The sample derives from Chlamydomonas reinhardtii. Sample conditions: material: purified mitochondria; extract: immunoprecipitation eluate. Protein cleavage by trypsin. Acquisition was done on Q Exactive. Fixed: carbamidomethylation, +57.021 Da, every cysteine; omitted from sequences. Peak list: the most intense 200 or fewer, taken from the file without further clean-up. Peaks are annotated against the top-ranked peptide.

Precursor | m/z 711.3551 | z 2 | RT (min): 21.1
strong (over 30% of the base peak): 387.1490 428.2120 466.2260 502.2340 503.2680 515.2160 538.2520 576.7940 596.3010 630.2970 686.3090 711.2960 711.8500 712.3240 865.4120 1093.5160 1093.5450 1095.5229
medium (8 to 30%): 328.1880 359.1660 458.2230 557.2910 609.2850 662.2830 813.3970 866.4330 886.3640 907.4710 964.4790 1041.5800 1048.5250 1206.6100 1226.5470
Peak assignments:
m/z 538.25: y4
m/z 609.29: y5
m/z 865.41: y8
m/z 964.48: y9
m/z 1093.52: y10
m/z 1206.61: y11
m/z 458.22: b4
m/z 557.29: b5
m/z 813.40: b8
m/z 596.30: b6-H2O
m/z 866.43: b9-H2O
Plausible peptides:
- SQIEVGAQAYEAR 99%
PTMs: none
Molecular formula: C60H96N18O22
Backbone bonds with an ion: 6 of 12
Protein: IQ motif and ubiquitin-like domain-containing protein (CHLRE_12g502000v5, A0A2K3D359)
Taxon: Chlamydomonas reinhardtii
Residues whose order the peaks leave open: S1-Q2, G6-Q8, Y10-R13